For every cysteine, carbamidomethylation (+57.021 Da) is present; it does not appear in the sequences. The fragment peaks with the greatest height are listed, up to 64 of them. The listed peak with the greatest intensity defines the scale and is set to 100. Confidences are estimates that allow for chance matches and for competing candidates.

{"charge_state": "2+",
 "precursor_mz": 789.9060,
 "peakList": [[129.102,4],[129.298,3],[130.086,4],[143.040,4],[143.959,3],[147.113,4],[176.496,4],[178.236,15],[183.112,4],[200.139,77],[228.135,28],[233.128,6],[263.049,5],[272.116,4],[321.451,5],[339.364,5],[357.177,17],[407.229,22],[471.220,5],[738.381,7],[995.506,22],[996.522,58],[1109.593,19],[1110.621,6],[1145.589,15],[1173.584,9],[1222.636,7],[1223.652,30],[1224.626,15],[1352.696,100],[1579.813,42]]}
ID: NIENLGFRPMPYK 99%
Modified residues: none
Chemical formula: C72H111N19O19S
Monoisotopic mass: 1577.8024 Da
Error: -3.2 ppm
Backbone bonds with an ion: 6 of 12
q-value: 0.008
Protein: Small ribosomal subunit protein bS6m (LOC113508382, A0A7E5X3F1)
Taxon: Trichoplusia ni
Precursor neutral mass: 1577.797 Da
Residues the ladder does not order: N1-I2, G6-M10, P11-Y12
Explained peaks: a2 at 200.139; b2 at 228.135; y3 at 407.229; y8 at 995.506; b3 at 357.177; y10 at 1222.636; b4 at 471.220; y1-H2O at 129.102; y1-NH3 at 130.086; y1 at 147.113

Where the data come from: Organisms in this study: Spodoptera frugiperda and Trichoplusia ni. The sample: strain: High Five; material: cells; extract: tryptic peptides, high pH reversed-phase prefractionated; method: MaxQuant Andromeda peak list, HCD FTMS. Cleavage enzyme: trypsin. Fragment m/z values are singly charged equivalents where a charge could be assigned, and as recorded otherwise.